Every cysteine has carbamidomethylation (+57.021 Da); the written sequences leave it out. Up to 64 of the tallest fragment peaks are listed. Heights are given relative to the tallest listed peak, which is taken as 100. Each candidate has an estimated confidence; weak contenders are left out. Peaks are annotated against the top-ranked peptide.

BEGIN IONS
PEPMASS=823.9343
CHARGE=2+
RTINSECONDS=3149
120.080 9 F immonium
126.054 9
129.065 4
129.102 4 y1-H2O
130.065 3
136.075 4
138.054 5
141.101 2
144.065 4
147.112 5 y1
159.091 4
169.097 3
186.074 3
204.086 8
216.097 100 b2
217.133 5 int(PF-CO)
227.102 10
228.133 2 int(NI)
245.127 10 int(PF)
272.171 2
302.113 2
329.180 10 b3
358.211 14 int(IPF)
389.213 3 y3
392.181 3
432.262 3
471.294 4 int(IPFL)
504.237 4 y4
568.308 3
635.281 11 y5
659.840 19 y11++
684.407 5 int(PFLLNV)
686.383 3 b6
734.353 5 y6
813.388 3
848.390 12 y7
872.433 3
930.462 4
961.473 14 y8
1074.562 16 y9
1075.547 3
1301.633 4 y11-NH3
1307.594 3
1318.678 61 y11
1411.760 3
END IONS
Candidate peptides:
1) TNIPFLLNVMDNQK (prob. 0.99)
Chemical formula: C73H119N19O22S
Theoretical neutral mass: 1645.8498 Da
Precursor error: +2.6 ppm
Share of listed intensity explained: 78%
Backbone bonds with an ion: 10 of 13
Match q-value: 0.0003
Observed mass: 1645.854 Da
Order not shown by the fragments: T1-N2, P4-F5, N12-Q13

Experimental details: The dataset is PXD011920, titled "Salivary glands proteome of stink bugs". The sample: material: salivary glands (mature females); extract: soluble protein, trypsin digest. Digestion enzyme: trypsin. The peptides were measured on Q Exactive Plus.